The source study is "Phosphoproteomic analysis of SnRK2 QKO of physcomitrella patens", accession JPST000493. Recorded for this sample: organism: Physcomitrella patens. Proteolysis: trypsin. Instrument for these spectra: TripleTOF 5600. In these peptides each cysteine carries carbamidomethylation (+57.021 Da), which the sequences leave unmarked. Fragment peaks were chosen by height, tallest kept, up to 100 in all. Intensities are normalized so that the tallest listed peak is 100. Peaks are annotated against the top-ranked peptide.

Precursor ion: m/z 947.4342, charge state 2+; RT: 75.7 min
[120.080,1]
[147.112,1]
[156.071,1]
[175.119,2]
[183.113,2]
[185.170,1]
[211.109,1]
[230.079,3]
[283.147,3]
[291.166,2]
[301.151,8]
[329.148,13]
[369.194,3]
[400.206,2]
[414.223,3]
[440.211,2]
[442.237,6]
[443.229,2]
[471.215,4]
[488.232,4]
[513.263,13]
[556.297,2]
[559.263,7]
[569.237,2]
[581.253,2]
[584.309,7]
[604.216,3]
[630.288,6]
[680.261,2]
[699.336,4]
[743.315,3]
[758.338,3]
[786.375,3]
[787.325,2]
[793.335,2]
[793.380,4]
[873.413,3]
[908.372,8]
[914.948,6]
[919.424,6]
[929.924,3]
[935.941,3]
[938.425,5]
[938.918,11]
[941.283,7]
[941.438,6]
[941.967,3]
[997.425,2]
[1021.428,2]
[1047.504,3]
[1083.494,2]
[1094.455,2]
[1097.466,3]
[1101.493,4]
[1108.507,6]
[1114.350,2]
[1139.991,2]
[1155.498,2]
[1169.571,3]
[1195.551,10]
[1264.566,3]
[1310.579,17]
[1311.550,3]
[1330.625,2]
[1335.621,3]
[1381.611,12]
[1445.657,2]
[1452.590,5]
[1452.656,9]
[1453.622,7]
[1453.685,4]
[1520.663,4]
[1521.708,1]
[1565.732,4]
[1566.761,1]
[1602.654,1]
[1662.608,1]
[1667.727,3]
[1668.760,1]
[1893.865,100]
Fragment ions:
- precursor, 1893.87
- y12, 1310.58
- b4, 329.15
- b6, 513.26
- y13, 1381.61
- precursor-NH3++, 938.92
- y11, 1195.55
- y14, 1452.66
- a4, 301.15
- y8, 908.37
- b7, 584.31
- y5, 559.26
- y10, 1108.51
- b5, 442.24
- y6, 630.29
- precursor-H2O++, 938.43
- y4, 488.23
- b8, 699.34
- y15, 1565.73
- y7, 793.38
- b16, 1520.66
- b12, 1101.49
- b10, 873.41
- b3, 230.08
- b13, 1264.57
- b9, 786.38
- b14, 1335.62
- b17, 1667.73
- b12-H2O, 1083.49
- imm. F, 120.08
Leading candidate: GGDVIAADSSLDYAANFAH
Chance of being right: 0.99
Modifications: none
Matched intensity: 68%
Cleavages seen: 15 of 18
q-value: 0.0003
Specificity: one end was not made by the enzyme